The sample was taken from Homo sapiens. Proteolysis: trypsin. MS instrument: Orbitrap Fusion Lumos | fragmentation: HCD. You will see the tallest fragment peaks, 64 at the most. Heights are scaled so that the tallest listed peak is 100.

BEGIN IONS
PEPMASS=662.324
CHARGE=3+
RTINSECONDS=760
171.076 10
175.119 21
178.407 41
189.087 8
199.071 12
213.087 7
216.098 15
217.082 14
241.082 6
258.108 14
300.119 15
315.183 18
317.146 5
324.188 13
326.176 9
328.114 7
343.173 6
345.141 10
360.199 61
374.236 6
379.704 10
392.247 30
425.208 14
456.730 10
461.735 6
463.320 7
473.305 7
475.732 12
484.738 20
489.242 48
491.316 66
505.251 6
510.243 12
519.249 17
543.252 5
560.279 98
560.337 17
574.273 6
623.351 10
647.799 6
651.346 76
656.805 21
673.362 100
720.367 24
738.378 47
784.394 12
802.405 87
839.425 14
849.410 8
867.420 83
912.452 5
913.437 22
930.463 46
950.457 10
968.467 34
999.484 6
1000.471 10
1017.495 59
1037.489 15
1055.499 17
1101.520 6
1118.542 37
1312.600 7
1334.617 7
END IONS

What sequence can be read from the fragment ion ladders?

The 3+ precursor ion, m/z 662.324, has neutral mass 1983.950 Da.

y ladder, read from the C-terminal end, beginning with water plus a proton (19.018):
y1 175.119: +156.101 = R
y3 360.199: +185.080 = a gap that could be A + N, or G + Q
y4 489.242: +129.043 = E
y5 560.279: +71.037 = A
y6 673.362: +113.083 = L/I
y7 802.405: +129.043 = E
y8 930.463: +128.058 = Q
y9 1017.495: +87.032 = S
y10 1118.542: +101.047 = T
y12 1334.617: +216.075 = a gap that could be D + T, or E + S
How far from the last y ion to MH+? 650.34 = an unassigned stretch

b-ion ladder, read starting at the N-terminus, from a single proton (1.007):
b1 392.247: +391.240 = S with the terminal +304.21
b2 491.316: +99.069 = V
b3 651.346: +160.030 = C(+57.02)
b4 738.378: +87.032 = S
b5 867.420: +129.042 = E
b6 968.467: +101.047 = T
b7 1055.499: +87.032 = S
b9 1312.600: +257.101 = a gap that could be A + W, or C(+57.02) + P, or E + Q

Reading, N- to C-terminus: (tmtpro)-SVC(cam)SETSQELAE[gap 185.080]R (unresolved stretches are given as masses). Leu and Ile weigh the same, so both are written L.

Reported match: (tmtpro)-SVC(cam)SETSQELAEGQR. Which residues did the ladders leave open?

GQ weighs 185.080, for the gap of 185.080.
Whole peptide: calculated 1983.949 Da, measured 1983.950.

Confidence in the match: firm, 99%
Fragment assignments:
673.362,y6
560.279,y5
802.405,y7
867.420,b5
651.346,b3
491.316,b2
360.199,y3
1017.495,y9
489.242,y4
738.378,b4
930.463,y8
1118.542,y10
968.467,b6
392.247,b1
720.367,b4-H2O
913.437,y8-NH3
175.119,y1
1055.499,b7
216.098,int(SQ)
1037.489,b7-H2O
258.108,int(QE)
839.425,a5
217.082,int(SE)
784.394,y7-H2O
199.071,int(SE-H2O)
456.730,y8-H2O++
950.457,b6-H2O
171.076,int(TS-H2O)
623.351,a3
345.141,int(SQE)
1000.471,y9-NH3
189.087,int(TS)
849.410,b5-H2O
473.305,b2-H2O
463.320,a2
1334.617,y12
1312.600,b9
999.484,y9-H2O
1101.520,y10-NH3
343.173,y3-NH3
317.146,int(TSQ)
543.252,y5-NH3
912.452,y8-H2O